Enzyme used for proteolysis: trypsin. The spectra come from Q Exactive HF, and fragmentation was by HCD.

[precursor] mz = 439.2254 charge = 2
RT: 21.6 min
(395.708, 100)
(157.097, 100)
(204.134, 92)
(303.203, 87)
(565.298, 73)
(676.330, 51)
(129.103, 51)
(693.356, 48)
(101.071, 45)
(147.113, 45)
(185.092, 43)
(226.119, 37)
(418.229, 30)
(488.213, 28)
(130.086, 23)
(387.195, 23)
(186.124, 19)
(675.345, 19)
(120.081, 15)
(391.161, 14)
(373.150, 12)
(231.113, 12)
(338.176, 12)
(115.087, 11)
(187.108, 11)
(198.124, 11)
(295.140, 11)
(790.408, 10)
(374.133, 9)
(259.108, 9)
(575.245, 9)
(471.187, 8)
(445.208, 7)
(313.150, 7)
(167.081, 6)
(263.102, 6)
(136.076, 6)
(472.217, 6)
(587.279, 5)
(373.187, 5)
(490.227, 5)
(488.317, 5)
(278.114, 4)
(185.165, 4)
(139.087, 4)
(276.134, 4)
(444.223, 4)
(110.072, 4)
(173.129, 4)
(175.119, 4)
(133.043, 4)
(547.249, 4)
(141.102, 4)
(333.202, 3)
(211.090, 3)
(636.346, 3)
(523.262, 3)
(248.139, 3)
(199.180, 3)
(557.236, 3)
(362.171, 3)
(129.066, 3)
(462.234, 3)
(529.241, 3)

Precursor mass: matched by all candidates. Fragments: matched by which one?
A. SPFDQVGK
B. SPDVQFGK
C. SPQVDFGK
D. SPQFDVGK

Which one? D, SPQFDVGK.

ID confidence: 99%
Assigned peaks:
ion	m/z
y7^2	395.708
a2	157.097
y2	204.134
y3	303.203
y5	565.298
y6-17	676.330
y1-18	129.103
y6	693.356
imm Q	101.071
y1	147.113
b2	185.092
int PQ	226.119
y4	418.229
int PQFD	488.213
y1-17	130.086
y7-17^2	387.195
y2-18	186.124
y6-18	675.345
imm F	120.081
int QFD	391.161
y6-18^2	338.176
y2-17	187.108
int PQ-28	198.124
b3-18	295.140
y7	790.408
b5	575.245
b3	313.150
b2-18	167.081
int FD	263.102
int PQFDV	587.279
int PQF	373.187
int QFDV	490.227
int QF	276.134
a5	547.249
int QF-28	248.139
b5-18	557.236
int FDV	362.171